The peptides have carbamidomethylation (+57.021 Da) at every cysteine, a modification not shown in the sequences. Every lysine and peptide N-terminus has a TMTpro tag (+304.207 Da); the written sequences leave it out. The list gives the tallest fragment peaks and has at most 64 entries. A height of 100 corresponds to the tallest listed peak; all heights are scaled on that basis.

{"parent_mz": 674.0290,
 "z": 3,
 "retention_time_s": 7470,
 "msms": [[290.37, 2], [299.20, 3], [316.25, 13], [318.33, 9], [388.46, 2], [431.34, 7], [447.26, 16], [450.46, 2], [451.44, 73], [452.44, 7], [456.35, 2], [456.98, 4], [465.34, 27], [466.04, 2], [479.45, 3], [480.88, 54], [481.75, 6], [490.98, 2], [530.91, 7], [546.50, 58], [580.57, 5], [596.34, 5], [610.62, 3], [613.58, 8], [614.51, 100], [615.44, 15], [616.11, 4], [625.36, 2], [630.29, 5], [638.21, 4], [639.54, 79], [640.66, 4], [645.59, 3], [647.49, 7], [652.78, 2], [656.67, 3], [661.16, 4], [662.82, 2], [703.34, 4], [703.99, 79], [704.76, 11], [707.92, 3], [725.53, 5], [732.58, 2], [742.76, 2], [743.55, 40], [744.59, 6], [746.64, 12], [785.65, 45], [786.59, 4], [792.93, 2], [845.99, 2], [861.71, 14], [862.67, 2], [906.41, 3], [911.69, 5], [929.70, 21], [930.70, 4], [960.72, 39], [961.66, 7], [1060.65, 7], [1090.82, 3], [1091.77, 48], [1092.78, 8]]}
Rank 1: GDGLVDVMWEYK
Probability correct: 99%
Competing matches: n/a
Mods: only the fixed ones; Elemental formula: C80[13C]14H144N16[15N]4O26S; Monoisotopic mass: 2019.0632 Da; Precursor mass error: +1.0 ppm; Bond coverage: 8 of 11; From protein: CD2 antigen cytoplasmic tail-binding protein 2 (CD2BP2, O95400); Protein positions: 275-286; Protein's organism: Homo sapiens
Assignments: 614.51 is y2, 639.54 is b9^2+, 703.99 is b10^2+, 451.44 is y1, 546.50 is b8^2+, 480.88 is b7^2+, 1091.77 is b8, 785.65 is b11^2+, 743.55 is y3, 960.72 is b7, 465.34 is y4^2+, 929.70 is y4, 615.44 is y2 13C, 861.71 is b6, 746.64 is b5, 1092.78 is b8 13C, 961.66 is b7 13C, 647.49 is b4, 530.91 is y5^2+, 452.44 is y1 13C, 1060.65 is y5, 744.59 is y3 13C, 580.57 is y6^2+, 725.53 is y3-H2O, 911.69 is y4-H2O, 930.70 is y4 13C, 638.21 is y7^2+, 862.67 is b6 13C

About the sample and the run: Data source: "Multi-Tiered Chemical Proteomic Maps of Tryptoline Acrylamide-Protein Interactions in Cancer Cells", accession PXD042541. The sample was obtained from Homo sapiens. The sample: strain: Ramos; material: cells. Digested with trypsin. Method used for fragmentation: CID. Expect fragment mass errors of up to 0.5 m/z.